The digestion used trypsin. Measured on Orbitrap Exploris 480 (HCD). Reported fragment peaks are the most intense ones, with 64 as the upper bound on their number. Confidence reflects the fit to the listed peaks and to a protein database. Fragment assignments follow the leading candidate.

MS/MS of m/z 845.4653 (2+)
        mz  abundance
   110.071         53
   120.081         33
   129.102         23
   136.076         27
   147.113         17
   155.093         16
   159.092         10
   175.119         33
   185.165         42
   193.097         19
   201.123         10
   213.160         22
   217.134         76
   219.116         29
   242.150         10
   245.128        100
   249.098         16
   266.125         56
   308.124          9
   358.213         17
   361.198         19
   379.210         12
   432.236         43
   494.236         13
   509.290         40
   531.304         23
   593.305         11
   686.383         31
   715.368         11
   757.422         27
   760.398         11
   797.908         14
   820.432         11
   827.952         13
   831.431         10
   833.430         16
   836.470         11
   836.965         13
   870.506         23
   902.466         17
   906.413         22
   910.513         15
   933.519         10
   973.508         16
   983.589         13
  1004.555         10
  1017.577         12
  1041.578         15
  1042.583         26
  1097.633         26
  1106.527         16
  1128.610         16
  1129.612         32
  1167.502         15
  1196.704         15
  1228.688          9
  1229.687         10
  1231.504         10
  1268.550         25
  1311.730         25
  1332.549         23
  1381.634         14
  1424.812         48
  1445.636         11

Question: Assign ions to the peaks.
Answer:
175.12	y1
686.38	y6
757.42	y7
870.51	y8
983.59	y9
1097.63	y10
1196.70	y11
1311.73	y12
1424.81	y13
266.13	b2
379.21	b3
494.24	b4
593.31	b5
820.43	b7
933.52	b8
1004.56	b9
249.10	b2-NH3
361.20	b3-H2O
836.47	parent-H2O++
110.07	immonium H
836.97	parent-H2O++ isotope

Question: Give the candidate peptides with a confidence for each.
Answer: HQIDVNLLAPAELTR
Certainty: 0.99
Further peaks fit a co-eluting peptide: IVSDGNGM(+15.99)NAWVAWR [z=2] - b2 213.16, y3 432.24, y4 531.30, y7 902.47, y9 1106.53